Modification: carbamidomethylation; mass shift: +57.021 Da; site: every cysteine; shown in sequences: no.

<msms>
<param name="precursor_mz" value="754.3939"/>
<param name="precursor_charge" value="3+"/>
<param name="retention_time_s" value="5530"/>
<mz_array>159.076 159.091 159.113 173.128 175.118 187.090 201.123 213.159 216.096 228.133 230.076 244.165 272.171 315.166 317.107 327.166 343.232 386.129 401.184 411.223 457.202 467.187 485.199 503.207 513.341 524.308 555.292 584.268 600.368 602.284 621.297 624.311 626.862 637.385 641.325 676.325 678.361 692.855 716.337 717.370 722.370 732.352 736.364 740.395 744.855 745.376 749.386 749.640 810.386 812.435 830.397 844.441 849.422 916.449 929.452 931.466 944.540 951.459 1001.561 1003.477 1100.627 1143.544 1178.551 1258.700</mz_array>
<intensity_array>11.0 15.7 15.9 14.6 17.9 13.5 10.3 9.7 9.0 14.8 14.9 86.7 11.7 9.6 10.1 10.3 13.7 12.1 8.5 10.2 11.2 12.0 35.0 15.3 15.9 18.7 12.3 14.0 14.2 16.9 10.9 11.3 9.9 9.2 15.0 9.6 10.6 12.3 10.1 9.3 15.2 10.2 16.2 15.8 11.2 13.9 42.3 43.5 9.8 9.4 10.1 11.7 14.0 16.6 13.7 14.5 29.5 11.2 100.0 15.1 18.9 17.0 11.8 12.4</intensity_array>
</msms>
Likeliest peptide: DGGSSVVGTGVSGTVGGSSISGLVPK, 0.99
Modified residues: none | Formula: C94H161N27O37 | Calculated monoisotopic mass: 2260.1547 Da | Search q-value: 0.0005 | Order not fixed by the main ion series: D1-G3, S5-V6, G8-V11, G13-T14, G17-I20, G22-L23, P25-K26
Annotated peaks: 244.165 -> y_2; 343.232 -> y_3; 513.341 -> y_5; 600.368 -> y_6; 944.540 -> y_10; 1001.561 -> y_11; 1100.627 -> y_12; 1258.700 -> y_14; 230.076 -> b_3; 317.107 -> b_4; 503.207 -> b_6; 602.284 -> b_7; 916.449 -> b_11; 1003.477 -> b_12; 386.129 -> b_5-H2O; 485.199 -> b_6-H2O; 584.268 -> b_7-H2O; 1143.544 -> b_14-H2O; 159.076 -> int GT; 173.128 -> int TV-CO; 201.123 -> int TV; 213.159 -> int LV; 216.096 -> int GTG; 315.166 -> int VGTG

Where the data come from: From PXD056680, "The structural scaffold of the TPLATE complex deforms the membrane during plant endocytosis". The sample was prepared from Arabidopsis thaliana. Proteins were cut into peptides with trypsin.